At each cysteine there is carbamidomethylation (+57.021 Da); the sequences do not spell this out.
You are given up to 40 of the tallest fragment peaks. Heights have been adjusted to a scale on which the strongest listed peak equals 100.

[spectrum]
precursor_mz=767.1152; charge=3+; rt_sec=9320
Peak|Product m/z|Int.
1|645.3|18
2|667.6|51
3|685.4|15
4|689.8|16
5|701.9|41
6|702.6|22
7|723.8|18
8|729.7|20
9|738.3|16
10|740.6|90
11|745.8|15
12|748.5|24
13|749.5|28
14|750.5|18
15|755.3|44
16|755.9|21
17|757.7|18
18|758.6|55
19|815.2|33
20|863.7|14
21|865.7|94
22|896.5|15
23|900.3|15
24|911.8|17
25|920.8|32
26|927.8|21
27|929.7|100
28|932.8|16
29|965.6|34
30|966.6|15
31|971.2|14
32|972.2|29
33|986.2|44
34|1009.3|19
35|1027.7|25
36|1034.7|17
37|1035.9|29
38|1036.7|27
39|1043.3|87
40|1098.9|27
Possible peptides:
  LTNLQTLILNNNPLIHAQLR - 90%
Elemental formula: C102H175N31O29
Calculated mass: 2298.3172 Da
Matched intensity: 39%
Backbone bonds with an ion: 9 of 19
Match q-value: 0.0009
Marked peaks:
  645.3 y11(2+)
  701.9 y12(2+)
  729.7 y19(3+)
  758.6 y13(2+)
  815.2 y14(2+)
  865.7 y15(2+)
  929.7 y16(2+)
  986.2 y17(2+)
  1043.3 y18(2+)

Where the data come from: Sampled organism(s): Magallana gigas. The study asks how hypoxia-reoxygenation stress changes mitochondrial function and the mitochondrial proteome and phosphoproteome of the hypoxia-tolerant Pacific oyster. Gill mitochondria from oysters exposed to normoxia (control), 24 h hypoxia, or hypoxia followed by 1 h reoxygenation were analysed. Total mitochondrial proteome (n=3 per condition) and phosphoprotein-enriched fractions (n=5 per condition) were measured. Experimental condition: material: gill mitochondria; extract: phosphoprotein-enriched mitochondrial proteins. Enzymatic digestion was performed using trypsin. Fragmentation by CID. The fragment scans are low resolution (about ±0.5 m/z).